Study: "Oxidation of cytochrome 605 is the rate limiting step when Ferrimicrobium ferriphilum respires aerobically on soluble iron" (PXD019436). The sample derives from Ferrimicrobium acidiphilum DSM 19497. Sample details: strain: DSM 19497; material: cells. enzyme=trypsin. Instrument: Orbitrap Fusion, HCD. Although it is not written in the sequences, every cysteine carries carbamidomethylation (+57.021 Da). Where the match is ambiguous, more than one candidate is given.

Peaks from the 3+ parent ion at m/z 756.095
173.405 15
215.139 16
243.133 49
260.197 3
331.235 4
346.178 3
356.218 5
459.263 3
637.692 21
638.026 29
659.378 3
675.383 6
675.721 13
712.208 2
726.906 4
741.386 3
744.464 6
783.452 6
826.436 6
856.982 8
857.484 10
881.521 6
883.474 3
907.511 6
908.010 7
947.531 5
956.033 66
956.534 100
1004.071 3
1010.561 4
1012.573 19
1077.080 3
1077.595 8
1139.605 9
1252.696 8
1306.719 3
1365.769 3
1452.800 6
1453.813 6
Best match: IEIPTFLSLLEEHSNIVAIK - 99%
Modifications: none
Formula: C105H172N24O31
Monoisotopic mass: 2265.2620 Da
Cleavages seen: 14 of 19
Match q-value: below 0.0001
Source protein: 4-hydroxy-tetrahydrodipicolinate synthase (dapA1, A0A0D8FWS0)
Location: 144-163
Neutral mass: 2265.263 Da
Assignments: y17++ 13C (956.534); y17++ (956.033); b2+ (243.133); y17+++ 13C (638.026); y17+++ (637.692); y18++ (1012.573); a2+ (215.139); y18+++ 13C (675.721); y15++ 13C (857.484); y10+ (1139.605); y11+ (1252.696); y15++ (856.982); y16++ 13C (908.010); y13+ 13C (1453.813); y14++ (783.452); y7+ (744.464); y13+ (1452.800); y16++ (907.511); y18+++ (675.383); y8+ (881.521); b3+ (356.218); y9+ (1010.561); y13++ (726.906); y3+ (331.235); PTFLSL internal (659.378); IPTF internal (459.263); y18-NH3++ (1004.071); y12+ (1365.769); PTF internal (346.178); y2+ (260.197)